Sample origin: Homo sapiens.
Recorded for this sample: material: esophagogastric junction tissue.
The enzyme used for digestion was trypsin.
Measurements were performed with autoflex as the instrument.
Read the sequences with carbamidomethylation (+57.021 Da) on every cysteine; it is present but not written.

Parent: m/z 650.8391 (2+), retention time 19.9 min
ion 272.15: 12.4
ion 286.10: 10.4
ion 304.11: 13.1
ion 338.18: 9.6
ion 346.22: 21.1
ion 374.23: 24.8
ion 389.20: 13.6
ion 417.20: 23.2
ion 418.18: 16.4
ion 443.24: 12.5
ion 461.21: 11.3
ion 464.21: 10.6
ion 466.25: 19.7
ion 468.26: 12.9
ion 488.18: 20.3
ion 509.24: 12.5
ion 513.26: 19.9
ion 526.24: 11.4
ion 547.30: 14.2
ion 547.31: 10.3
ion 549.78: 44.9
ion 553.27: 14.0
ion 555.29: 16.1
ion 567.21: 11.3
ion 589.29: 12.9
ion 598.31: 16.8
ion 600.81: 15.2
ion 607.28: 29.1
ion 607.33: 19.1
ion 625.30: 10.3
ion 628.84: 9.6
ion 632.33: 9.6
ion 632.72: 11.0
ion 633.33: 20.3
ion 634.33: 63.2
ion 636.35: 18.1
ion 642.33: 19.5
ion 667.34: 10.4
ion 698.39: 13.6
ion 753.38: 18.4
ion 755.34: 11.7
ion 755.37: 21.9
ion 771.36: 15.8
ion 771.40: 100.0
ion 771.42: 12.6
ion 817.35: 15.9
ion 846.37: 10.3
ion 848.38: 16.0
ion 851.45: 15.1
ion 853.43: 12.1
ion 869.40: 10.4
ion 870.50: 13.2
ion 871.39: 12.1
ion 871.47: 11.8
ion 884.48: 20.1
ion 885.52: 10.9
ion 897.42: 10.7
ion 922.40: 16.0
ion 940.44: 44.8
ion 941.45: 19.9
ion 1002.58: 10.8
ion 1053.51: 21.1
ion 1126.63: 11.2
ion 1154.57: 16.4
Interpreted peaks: b3-H2O 286.10, b3 304.11, internal-IHS 338.18, a4 389.20, b4 417.20, y5 547.31, y10-NH3++ 555.29, y11-H2O++ 598.31, y11++ 607.33, y6 634.33, precursor-NH3++ 642.33, b6 667.34, y7-H2O 753.38, y7 771.40, y8 884.48, b9 940.44, b10 1053.51, b11 1154.57
Top hit: SSELIHSGELTK (prob. 99%)
PTMs: none
Formula: C55H93N15O21
Theoretical neutral mass: 1299.6670 Da
Intensity explained: 39%
Bond coverage: 9 of 11
Protein match: Spermatogenesis-associated protein 13 (SPATA13, Q96N96)
Location: 453-464